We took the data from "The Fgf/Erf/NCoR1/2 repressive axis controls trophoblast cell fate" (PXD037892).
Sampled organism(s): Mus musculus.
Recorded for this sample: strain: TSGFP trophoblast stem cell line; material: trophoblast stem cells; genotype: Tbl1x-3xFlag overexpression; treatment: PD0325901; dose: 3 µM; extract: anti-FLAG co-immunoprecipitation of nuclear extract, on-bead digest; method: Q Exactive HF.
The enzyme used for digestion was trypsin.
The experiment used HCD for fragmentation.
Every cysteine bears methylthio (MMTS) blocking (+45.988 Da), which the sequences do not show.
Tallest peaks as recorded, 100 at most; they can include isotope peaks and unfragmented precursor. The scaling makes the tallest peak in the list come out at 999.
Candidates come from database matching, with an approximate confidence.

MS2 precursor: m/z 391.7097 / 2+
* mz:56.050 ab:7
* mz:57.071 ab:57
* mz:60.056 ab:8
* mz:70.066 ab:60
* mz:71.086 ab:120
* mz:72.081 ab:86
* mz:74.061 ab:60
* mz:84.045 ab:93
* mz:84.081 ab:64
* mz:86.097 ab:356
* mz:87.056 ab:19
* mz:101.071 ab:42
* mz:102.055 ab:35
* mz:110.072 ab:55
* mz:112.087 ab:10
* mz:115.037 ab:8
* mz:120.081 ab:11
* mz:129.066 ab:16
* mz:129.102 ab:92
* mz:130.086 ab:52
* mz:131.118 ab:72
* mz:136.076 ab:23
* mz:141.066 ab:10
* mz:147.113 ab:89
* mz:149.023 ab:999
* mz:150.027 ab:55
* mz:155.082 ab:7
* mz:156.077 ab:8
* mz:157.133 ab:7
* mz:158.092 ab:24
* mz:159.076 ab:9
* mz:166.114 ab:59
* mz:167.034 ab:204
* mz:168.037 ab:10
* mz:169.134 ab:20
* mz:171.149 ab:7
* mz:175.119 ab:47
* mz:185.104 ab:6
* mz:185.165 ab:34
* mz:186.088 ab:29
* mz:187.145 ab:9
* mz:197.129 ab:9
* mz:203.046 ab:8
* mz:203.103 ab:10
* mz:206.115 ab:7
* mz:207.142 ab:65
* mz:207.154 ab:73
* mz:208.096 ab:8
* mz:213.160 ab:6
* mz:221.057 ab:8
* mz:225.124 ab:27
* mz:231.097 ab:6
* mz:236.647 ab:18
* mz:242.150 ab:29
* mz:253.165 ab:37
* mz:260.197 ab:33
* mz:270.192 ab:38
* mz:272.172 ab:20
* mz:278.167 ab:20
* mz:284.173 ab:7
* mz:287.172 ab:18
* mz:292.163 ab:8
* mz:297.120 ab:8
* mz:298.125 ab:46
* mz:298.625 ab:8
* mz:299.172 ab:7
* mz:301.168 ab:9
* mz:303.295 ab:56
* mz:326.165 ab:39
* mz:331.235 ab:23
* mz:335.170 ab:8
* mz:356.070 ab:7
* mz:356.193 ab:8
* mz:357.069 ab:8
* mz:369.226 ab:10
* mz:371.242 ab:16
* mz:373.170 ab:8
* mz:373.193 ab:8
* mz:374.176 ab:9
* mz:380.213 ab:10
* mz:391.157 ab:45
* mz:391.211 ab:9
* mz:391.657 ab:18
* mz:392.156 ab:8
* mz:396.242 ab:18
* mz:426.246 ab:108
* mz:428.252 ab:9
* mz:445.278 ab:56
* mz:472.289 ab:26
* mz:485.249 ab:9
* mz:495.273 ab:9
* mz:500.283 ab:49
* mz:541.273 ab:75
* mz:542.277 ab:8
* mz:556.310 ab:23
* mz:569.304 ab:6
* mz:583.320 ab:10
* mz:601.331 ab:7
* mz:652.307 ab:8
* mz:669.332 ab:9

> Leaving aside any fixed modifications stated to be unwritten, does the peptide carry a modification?
No reportable modification.

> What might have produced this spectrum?
LQDGPPR - 0.95

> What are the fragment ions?
immonium L/I: 86.10
y(4): 426.25
immonium Q-NH3: 84.05
y(5): 541.27
immonium P: 70.07
y(1): 175.12
immonium Q: 101.07
y(6)-H2O++: 326.17
b(2): 242.15
b(2)-NH3: 225.12
y(1)-NH3: 158.09
y(2): 272.17
immonium R-NH3: 112.09
y(3): 369.23
y(6): 669.33
y(6)-NH3: 652.31
y(5) isotope: 542.28
y(6)++: 335.17

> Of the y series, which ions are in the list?
y1, y2, y3, y4, y5 and y6.

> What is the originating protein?
Smoothelin (Smtn, Q921U8), residues 346 to 352.

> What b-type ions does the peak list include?
b2.